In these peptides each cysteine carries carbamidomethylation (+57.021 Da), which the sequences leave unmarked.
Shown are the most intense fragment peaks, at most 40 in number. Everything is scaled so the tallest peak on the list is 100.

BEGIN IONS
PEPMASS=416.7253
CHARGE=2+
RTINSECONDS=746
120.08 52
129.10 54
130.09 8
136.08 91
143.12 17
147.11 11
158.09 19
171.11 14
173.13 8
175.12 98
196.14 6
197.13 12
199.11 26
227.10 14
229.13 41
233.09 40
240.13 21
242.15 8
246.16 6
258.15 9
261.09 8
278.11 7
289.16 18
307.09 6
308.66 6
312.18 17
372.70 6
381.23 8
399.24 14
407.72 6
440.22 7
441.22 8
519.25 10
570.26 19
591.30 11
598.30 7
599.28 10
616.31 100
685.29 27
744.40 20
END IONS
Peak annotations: {"147.11": "y1", "591.30": "y5", "242.15": "b2", "129.10": "y1-H2O", "130.09": "y1-NH3", "258.15": "y2-H2O", "440.22": "b4-H2O", "407.72": "p-H2O^2"}
Likeliest peptide: QLSEVEK 85%
Calculated mass: 831.4338 Da
Mass error: +2.7 ppm
Cleavages seen: 2 of 6
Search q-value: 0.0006
Measured neutral mass: 831.436 Da
Order not fixed by the main ion series: Q1-L2, S3-E6

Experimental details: Biological source: Moorella thermoacetica ATCC 39073. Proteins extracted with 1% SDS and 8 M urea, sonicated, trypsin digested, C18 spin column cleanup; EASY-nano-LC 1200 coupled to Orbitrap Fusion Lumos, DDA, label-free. Conditions of this sample: strain: ATCC 39073. Digest: trypsin. The fragmentation method was HCD, and the measurements were made on Orbitrap Fusion Lumos.